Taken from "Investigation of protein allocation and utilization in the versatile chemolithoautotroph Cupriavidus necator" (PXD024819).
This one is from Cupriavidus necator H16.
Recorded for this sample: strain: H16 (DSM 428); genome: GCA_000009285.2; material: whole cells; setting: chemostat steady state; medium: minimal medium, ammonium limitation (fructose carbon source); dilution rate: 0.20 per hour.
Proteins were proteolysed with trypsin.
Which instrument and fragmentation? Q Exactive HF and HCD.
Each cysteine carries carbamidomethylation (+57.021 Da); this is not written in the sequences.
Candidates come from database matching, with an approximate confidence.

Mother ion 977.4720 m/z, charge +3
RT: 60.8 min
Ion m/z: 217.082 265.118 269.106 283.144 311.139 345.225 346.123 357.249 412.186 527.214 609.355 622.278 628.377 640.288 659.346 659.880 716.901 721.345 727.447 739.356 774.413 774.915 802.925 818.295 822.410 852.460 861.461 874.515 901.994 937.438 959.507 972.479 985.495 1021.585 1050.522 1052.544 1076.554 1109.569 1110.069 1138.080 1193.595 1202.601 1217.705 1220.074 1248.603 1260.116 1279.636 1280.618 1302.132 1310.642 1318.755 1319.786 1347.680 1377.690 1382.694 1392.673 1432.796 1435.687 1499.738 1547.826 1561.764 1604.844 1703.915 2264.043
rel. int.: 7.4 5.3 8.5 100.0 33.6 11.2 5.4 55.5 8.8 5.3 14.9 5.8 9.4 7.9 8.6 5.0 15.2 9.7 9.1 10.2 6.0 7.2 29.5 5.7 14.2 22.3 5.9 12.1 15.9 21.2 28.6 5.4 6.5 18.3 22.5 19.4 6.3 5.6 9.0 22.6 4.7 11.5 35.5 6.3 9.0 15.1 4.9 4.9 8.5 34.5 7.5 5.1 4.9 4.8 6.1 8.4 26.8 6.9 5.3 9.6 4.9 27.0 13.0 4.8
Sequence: FYTDEGNWDVVGN[Deamidated]NTPVFFVRDPLK (confidence 99%)
Chemical formula: C136H192N32O41; Calculated monoisotopic mass: 2929.3923 Da; Error: +0.6 ppm; Matched intensity: 75%; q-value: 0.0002; Protein: Catalase (katE1, Q0K737); Protein's organism: Cupriavidus necator
Ion assignments:
217.082: internal TD
265.118: internal YT
283.144: a2
311.139: b2
346.123: internal TDE
357.249: y3
412.186: b3
527.214: b4
609.355: y10 2+
628.377: y5
659.880: y11 2+
716.901: y12 2+
727.447: y6
774.413: y13 2+
774.915: y13 2+ iso1
802.925: y14 2+
852.460: y15 2+
874.515: y7
901.994: y16 2+
959.507: y17 2+
1021.585: y8
1052.544: y18 2+
1109.569: y19 2+
1110.069: y19 2+ iso1
1138.080: y20 2+
1193.595: y21-H2O 2+
1202.601: y21 2+
1217.705: y10
1260.116: y22 2+
1302.132: y23-NH3 2+
1310.642: y23 2+
1318.755: y11
1432.796: y12
1547.826: y13
1604.844: y14
1703.915: y15